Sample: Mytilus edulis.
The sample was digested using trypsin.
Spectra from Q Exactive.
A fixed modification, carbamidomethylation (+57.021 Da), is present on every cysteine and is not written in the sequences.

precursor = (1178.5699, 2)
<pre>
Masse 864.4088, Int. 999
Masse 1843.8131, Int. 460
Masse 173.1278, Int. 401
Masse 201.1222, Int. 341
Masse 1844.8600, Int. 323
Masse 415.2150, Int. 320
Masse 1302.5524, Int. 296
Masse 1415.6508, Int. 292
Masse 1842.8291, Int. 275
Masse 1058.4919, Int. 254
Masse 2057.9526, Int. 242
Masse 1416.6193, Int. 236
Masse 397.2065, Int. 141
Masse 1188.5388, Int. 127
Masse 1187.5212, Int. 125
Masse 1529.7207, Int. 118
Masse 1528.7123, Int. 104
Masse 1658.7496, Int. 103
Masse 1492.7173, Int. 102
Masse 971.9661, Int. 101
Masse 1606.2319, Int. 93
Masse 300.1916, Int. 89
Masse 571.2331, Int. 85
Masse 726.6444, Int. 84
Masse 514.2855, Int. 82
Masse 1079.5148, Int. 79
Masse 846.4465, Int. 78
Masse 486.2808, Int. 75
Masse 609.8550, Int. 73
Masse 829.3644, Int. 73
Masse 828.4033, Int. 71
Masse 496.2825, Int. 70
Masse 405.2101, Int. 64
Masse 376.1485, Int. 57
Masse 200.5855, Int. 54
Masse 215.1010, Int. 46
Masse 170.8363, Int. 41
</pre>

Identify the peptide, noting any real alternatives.
TVVDVGQELIDEGHPQSEEFK
How sure: firm
Close rivals: nothing close

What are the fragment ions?
173.13: a2, 201.12: b2, 215.10: internal VD, 300.19: b3, 397.21: b4-H2O, 405.21: y3-H2O, 415.22: b4, 496.28: b5-H2O, 514.29: b5, 571.23: internal PQSEE, 828.40: b8, 864.41: y7, 1058.49: y9, 1187.52: y10, 1302.55: y11, 1415.65: y12, 1492.72: b14, 1528.71: y13, 1529.72: y13 isotope, 1842.83: y16

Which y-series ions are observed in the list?
y7, y9, y10, y11, y12, y13 and y16.

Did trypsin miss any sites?
None were missed.

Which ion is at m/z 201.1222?
m/z 201.1222 is due to b2, that is, the first 2 residues (TV), charge 1+.